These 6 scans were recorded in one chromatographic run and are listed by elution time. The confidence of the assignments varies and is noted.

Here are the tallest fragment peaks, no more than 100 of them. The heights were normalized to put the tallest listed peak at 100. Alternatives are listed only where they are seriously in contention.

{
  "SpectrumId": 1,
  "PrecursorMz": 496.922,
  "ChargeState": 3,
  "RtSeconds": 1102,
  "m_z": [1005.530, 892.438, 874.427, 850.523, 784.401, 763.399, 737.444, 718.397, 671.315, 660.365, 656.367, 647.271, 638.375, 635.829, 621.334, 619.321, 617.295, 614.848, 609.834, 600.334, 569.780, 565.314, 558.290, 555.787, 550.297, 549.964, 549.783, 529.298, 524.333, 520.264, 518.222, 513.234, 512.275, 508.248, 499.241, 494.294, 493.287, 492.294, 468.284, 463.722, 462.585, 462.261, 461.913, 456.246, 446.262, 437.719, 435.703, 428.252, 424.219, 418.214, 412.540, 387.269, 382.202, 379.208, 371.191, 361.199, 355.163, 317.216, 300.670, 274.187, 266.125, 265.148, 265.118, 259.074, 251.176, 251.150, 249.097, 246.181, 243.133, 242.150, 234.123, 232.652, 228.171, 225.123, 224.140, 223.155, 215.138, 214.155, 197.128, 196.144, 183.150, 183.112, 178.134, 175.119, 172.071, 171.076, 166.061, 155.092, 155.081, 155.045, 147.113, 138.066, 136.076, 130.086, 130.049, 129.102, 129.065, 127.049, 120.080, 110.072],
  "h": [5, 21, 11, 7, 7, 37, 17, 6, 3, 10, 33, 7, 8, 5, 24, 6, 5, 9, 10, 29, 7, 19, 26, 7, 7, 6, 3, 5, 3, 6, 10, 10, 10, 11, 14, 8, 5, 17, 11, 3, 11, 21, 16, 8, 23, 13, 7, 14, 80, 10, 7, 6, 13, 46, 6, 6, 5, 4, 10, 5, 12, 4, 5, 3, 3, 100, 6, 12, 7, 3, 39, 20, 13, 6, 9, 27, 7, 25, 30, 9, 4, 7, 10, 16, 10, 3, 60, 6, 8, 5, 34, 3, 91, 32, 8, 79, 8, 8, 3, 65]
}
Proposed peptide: IHQIEYAM[Carbamidomethyl]EAVK [0.75] or something else [0.25]
Annotated peaks:
- 110.072: imm H
- 129.102: y1-H2O+
- 130.086: y1-NH3+
- 136.076: imm Y
- 147.113: y1+
- 223.155: a2+
- 228.171: y2-H2O+
- 246.181: y2+
- 251.150: b2+
- 317.216: y3+
- 361.199: b3-H2O+
- 371.191: internal QIE
- 379.208: b3+
- 428.252: y4-H2O+
- 446.262: y4+
- 492.294: b4+
- 499.241: y8++
- 508.248: internal HQIE
- 617.295: y5-NH3+
- 621.334: b5+
- 784.401: b6+

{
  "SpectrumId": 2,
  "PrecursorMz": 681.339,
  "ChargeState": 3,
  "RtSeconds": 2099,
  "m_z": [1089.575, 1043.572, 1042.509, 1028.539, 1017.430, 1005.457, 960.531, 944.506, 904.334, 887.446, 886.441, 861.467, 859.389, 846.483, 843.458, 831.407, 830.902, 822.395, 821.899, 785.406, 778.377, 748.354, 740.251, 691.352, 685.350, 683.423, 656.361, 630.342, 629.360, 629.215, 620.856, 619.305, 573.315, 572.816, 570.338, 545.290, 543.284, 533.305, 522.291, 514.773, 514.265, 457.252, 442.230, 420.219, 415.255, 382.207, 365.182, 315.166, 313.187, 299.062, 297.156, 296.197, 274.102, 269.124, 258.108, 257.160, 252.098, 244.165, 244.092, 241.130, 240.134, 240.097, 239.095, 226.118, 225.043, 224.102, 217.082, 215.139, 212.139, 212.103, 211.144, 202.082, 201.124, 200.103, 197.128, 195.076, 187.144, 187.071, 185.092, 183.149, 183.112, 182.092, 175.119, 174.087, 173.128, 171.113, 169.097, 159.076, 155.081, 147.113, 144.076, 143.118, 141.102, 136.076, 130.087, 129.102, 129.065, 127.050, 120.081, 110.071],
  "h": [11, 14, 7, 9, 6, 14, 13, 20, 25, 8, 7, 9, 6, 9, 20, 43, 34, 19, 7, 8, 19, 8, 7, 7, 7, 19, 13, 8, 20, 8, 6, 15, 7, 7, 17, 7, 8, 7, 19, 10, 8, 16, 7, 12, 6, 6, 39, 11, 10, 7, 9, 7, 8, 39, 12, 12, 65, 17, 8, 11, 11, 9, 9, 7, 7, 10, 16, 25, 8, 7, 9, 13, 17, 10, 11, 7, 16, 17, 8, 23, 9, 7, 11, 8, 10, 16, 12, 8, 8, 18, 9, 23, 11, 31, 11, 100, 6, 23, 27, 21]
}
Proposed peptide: [Carbamidomethyl]-NPLPSKETIEQEKQAGES [0.30] or something else [0.70]
Annotated peaks:
- 144.076: a1+
- 217.082: y2-H2O+
- 240.097: internal AGE-H2O
- 241.130: a2+
- 252.098: b2-NH3+
- 258.108: internal AGE
- 269.124: b2+
- 274.102: y3-H2O+
- 313.187: internal PSK
- 365.182: b3-NH3+
- 382.207: b3+
- 442.230: internal PSKE
- 514.265: internal QEKQ
- 619.305: y6+
- 656.361: internal PSKETI
- 748.354: y7+
- 821.899: y15-H2O++
- 822.395: y15-NH3++
- 830.902: y15++
- 831.407: y15++ 13C
- 859.389: y8-NH3+
- 887.446: y16++
- 1005.457: y9+

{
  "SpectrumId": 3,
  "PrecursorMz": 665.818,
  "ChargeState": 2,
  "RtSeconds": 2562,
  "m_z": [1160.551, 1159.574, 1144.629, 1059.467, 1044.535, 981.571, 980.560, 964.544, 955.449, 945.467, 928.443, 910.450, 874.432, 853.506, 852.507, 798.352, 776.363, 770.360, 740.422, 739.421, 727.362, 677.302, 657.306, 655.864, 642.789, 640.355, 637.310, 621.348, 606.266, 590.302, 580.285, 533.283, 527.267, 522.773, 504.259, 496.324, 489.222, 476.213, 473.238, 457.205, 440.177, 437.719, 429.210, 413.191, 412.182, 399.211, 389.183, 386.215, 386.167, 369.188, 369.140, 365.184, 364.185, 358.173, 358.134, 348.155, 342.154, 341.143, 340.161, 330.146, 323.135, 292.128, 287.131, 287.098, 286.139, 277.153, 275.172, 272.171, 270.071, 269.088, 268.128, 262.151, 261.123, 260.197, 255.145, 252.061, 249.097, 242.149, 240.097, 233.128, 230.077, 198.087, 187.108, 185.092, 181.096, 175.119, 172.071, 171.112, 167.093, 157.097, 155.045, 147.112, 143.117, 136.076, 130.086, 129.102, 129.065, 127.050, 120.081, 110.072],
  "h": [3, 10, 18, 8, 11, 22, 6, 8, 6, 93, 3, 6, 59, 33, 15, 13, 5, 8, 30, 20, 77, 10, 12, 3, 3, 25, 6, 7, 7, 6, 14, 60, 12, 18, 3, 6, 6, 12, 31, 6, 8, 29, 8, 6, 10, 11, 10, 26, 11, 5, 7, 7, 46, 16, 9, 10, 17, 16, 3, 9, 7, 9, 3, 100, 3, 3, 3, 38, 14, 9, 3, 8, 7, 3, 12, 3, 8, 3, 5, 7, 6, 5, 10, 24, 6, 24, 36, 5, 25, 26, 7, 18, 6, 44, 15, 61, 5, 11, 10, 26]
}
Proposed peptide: GNDVAFH[Carbamidomethyl]FNPR [0.90]
Molecular formula: C59H83N19O17
Annotated peaks:
- 110.072: imm H
- 120.081: imm F
- 143.117: internal VA-CO
- 155.045: b2-NH3+
- 171.112: internal VA
- 172.071: b2+
- 175.119: y1+
- 230.077: internal ND
- 255.145: y2-NH3+
- 269.088: b3-H2O+
- 270.071: b3-NH3+
- 272.171: y2+
- 286.139: internal DVA
- 287.098: b3+
- 342.154: internal FH[Carbamidomethyl]
- 358.173: a4+
- 364.185: y5++
- 369.140: b4-NH3+
- 369.188: y3-NH3+
- 386.167: b4+
- 386.215: y3+
- 413.191: internal AFH[Carbamidomethyl]
- 429.210: y6-NH3++
- 437.719: y6++
- 440.177: b5-NH3+
- 457.205: b5+
- 473.238: y7++
- 489.222: internal FH[Carbamidomethyl]F
- 522.773: y8++
- 533.283: y4+
- 580.285: y9++
- 637.310: y10++
- 657.306: precursor-NH3++
- 727.362: y5+
- 770.360: a7+
- 798.352: b7+
- 874.432: y6+
- 928.443: y7-NH3+
- 945.467: y7+
- 1044.535: y8+
- 1059.467: b9+
- 1159.574: y9+

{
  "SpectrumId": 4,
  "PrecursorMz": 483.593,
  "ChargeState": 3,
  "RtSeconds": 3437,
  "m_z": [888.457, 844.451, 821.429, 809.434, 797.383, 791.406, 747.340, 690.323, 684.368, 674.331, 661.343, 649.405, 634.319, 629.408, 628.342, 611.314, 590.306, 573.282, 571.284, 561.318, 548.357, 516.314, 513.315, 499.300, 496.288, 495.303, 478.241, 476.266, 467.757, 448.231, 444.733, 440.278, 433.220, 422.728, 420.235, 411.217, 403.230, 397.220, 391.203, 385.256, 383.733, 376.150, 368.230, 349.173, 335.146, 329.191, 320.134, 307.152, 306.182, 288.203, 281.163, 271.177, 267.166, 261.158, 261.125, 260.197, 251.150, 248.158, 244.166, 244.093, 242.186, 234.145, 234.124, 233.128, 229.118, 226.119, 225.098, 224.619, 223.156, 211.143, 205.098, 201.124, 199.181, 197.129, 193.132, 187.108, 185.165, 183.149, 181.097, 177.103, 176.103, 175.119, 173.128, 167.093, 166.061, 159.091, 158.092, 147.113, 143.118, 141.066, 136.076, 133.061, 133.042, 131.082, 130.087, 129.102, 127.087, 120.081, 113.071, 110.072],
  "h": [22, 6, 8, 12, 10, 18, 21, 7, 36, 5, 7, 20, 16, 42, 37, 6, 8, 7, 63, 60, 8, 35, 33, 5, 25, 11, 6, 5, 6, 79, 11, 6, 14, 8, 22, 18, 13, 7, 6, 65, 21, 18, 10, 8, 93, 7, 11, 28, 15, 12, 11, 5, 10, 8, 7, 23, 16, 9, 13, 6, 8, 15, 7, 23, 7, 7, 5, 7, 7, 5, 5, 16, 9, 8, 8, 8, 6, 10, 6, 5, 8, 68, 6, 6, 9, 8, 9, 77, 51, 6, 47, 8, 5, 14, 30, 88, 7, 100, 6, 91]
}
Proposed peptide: [Delta:H(2)C(2)]-GGGHILPYDQPLR [0.85] or something else [0.15]
Annotated peaks:
- 110.072: imm H
- 113.071: a2+
- 136.076: imm Y
- 141.066: b2+
- 158.092: y1-NH3+
- 175.119: y1+
- 193.132: y3++
- 224.619: b5++
- 271.177: y2-NH3+
- 281.163: b6++
- 288.203: y2+
- 307.152: a4+
- 335.146: b4+
- 368.230: y3-NH3+
- 376.150: internal PYD
- 385.256: y3+
- 411.217: b8++
- 420.235: a5+
- 444.733: y7++
- 448.231: b5+
- 495.303: y4-H2O+
- 496.288: y4-NH3+
- 513.315: y4+
- 561.318: b6+
- 611.314: y5-NH3+
- 628.342: y5+
- 791.406: y6+
- 821.429: b8+
- 888.457: y7+

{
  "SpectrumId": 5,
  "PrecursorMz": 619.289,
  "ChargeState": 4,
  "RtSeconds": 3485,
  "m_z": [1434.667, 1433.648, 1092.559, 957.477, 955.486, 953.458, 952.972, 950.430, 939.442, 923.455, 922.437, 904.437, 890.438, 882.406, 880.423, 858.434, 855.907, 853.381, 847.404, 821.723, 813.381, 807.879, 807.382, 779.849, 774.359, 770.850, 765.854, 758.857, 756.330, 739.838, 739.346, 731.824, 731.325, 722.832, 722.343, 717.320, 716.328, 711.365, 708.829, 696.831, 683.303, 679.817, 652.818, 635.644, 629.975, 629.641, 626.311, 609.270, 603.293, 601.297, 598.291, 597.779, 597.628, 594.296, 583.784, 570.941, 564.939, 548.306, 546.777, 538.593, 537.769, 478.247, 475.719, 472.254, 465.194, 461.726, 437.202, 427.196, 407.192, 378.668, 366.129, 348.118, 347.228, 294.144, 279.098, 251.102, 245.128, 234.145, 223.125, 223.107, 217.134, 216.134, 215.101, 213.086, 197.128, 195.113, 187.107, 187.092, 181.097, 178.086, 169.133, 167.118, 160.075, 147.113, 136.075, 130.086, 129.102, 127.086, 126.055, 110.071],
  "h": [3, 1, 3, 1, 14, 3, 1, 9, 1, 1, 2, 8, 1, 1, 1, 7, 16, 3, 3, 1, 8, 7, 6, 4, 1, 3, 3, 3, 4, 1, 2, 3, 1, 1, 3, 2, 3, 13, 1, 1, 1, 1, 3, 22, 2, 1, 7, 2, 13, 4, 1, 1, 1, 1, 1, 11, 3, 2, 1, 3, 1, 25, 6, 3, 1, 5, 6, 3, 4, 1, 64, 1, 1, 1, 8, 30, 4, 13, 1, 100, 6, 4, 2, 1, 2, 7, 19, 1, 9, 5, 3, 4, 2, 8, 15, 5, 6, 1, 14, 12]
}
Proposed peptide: none found

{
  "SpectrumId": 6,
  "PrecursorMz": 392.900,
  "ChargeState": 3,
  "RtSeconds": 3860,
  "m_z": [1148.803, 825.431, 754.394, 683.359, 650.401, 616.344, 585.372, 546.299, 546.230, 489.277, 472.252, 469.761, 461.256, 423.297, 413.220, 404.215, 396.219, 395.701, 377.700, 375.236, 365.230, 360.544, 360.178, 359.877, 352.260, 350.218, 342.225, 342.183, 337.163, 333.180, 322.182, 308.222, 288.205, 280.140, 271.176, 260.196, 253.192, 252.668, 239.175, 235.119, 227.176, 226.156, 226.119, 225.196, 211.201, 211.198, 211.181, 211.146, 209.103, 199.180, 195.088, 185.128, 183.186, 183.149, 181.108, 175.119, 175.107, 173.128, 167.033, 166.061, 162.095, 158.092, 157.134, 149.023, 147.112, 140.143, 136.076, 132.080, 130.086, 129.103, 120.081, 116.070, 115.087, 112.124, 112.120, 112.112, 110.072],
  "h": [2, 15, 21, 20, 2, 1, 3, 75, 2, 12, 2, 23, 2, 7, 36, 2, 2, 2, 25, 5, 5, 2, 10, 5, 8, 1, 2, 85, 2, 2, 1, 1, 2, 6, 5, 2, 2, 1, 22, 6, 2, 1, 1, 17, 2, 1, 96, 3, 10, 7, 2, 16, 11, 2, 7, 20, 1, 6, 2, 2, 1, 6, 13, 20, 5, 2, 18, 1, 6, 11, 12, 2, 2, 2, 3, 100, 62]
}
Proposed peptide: [Delta:H(2)C(2)]-VLIAAHGNSLR [0.85] or something else [0.15]
Annotated peaks:
- 110.072: imm H
- 157.134: internal IA-CO
- 158.092: y1-NH3+
- 175.119: y1+
- 181.108: internal AH-CO
- 185.128: internal IA
- 195.088: internal HG
- 199.180: internal LI-CO
- 209.103: internal AH
- 211.181: a2+
- 227.176: internal LI
- 239.175: b2+
- 271.176: y2-NH3+
- 280.140: internal AAH
- 288.205: y2+
- 333.180: y6-H2O++
- 337.163: internal AAHG
- 342.183: y6++
- 352.260: b3+
- 375.236: y3+
- 377.700: y7++
- 404.215: y8-H2O++
- 413.220: y8++
- 423.297: b4+
- 469.761: y9++
- 472.252: y4-NH3+
- 489.277: y4+
- 546.299: y5+
- 683.359: y6+
- 754.394: y7+
- 825.431: y8+

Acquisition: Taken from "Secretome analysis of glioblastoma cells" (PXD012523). Origin (species): Homo sapiens. Sample conditions: strain: LN308 glioblastoma cell line; material: conditioned medium (secretome); medium: serum-free DMEM; extract: ethanol-precipitated proteins, tryptic digest. For digestion, trypsin was used. Fragmentation by HCD; spectra measured on Q Exactive.